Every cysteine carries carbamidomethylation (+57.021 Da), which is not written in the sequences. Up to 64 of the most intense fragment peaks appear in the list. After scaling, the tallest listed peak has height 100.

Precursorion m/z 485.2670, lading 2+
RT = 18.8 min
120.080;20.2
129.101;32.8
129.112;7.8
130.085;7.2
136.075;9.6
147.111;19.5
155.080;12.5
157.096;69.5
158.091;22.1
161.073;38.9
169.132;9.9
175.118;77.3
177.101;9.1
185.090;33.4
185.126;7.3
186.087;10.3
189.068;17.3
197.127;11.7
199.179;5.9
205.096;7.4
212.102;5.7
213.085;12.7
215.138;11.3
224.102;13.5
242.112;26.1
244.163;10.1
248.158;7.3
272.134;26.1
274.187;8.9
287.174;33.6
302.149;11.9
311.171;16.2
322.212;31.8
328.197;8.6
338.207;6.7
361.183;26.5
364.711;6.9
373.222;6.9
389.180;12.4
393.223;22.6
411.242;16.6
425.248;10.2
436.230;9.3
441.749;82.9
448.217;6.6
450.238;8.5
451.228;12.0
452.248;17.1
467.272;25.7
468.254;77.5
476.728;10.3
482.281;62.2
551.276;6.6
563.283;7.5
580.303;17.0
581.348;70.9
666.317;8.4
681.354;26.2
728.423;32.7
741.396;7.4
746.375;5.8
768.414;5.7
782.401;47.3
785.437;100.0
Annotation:
- y1, 175.118
- y2, 274.187
- y3, 411.242
- y4, 482.281
- y5, 581.348
- y6, 728.423
- y6^2+, 364.711
- y7, 785.437
- y7^2+, 393.223
- y8^2+, 441.749
- b2, 185.090
- b3, 242.112
- b4, 389.180
- y1-NH3, 158.091
- y7-NH3, 768.414
- b3-H2O, 224.102
- a2, 157.096
- a4, 361.183
- internal PG, 155.080
- internal GF-CO, 177.101
- internal GF, 205.096
- internal PGF, 302.149
- immonium F, 120.080
- immonium R, 129.112
Ranking:
* SPGFVAHVR (almost certain)
Formula: C44H68N14O11
Explained intensity: 54%
From protein: Microtubule-associated protein futsch (maph-1.3, Q18494)
Location: 42-50
Precursor neutral mass: 968.519 Da
Order not shown by the fragments: none

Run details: Material from Caenorhabditis elegans was analysed. Experimental condition: material: embryos; treatment: heat stress (26 °C); extract: GFP-Trap immunoprecipitation. Protein digestion was performed with trypsin. How were the spectra acquired? On Orbitrap Exploris 480, using HCD.